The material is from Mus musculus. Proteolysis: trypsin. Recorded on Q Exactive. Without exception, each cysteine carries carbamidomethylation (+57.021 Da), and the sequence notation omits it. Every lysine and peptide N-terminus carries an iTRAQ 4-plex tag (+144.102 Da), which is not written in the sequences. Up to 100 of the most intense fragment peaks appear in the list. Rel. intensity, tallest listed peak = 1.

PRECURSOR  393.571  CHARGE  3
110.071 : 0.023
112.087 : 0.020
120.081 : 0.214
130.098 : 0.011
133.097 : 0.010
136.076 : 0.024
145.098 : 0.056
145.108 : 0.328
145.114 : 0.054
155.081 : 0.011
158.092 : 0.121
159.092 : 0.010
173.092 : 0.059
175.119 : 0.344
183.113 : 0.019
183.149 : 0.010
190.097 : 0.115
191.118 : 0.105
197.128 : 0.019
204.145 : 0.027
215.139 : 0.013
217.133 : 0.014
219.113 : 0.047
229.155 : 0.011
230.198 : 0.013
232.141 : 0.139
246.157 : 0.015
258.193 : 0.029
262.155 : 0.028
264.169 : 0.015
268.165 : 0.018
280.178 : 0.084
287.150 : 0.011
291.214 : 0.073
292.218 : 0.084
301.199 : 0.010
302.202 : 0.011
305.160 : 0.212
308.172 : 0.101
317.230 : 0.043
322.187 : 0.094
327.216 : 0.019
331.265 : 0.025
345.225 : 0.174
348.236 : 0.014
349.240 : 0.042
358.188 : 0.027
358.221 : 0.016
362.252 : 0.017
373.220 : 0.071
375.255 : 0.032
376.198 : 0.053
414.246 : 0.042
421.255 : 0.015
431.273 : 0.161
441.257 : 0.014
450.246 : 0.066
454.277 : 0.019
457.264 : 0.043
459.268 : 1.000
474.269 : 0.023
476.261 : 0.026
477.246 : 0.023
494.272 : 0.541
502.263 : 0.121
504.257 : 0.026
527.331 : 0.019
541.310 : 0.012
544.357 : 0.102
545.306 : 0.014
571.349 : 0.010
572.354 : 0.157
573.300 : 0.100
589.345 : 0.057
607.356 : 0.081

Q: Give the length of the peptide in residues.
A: 9 residues long.

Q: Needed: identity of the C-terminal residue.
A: Arginine, symbol R.

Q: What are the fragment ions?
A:
ion	m/z
R-NH3 immonium	112.087
F immonium	120.081
internal TA-CO	145.098
intact tag	145.108
internal TA-H2O	155.081
y1-NH3	158.092
internal TA	173.092
y1	175.119
internal AF-CO	191.118
internal LT-H2O	197.128
a1	204.145
internal LT	215.139
internal AF	219.113
b1	232.141
y2-NH3	305.160
a2	317.230
y2	322.187
b2-H2O	327.216
b2	345.225
y3-NH3	376.198
a3	431.273
b3-H2O	441.257
b3	459.268
y4-H2O	476.261
y4-NH3	477.246
y4	494.272
a4	544.357
b4	572.354
y5-H2O	589.345
y5	607.356

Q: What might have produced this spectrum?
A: SLNILTAFR (confidence 99%)

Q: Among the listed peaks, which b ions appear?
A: b1, b2, b3 and b4.

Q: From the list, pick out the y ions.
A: y1, y2, y4 and y5.

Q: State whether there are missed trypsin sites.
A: Zero missed sites.

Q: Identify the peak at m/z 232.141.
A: What appears at m/z 232.141 is b1, namely the first residue (S), charge 1+.